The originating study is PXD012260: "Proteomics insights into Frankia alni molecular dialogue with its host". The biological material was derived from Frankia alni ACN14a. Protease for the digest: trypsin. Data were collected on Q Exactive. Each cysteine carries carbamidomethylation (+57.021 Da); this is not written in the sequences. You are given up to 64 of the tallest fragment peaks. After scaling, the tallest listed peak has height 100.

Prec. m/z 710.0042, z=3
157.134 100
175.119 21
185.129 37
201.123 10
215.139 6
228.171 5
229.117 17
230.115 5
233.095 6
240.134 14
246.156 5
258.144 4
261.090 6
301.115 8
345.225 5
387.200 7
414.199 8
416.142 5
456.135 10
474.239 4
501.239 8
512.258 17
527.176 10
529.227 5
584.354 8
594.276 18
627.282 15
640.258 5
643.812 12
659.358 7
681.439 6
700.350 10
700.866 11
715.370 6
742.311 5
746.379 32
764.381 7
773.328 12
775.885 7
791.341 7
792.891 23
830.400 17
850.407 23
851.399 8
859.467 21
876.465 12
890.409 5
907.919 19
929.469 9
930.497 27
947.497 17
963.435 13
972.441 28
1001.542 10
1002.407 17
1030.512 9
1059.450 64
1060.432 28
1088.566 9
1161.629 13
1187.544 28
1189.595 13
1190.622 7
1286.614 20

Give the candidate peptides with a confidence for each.
AIEDN(+0.98)GGAIVKGPYDDAHER 0.99

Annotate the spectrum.
y1 (175.119), y4 (512.258), y5 (627.282), y6 (742.311), y9 (1059.450), y10 (1187.544), y10^2 (594.276), y11 (1286.614), y11^2 (643.812), y12^2 (700.350), y14^2 (764.381), y15^2 (792.891), y16^2 (850.407), y17^2 (907.919), y18^2 (972.441), b2 (185.129), y18-18^2 (963.435), b7-18 (640.258), a2 (157.134), internal-VK (228.171), internal-N(+0.98)GGA (301.115)

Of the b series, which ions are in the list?
b2.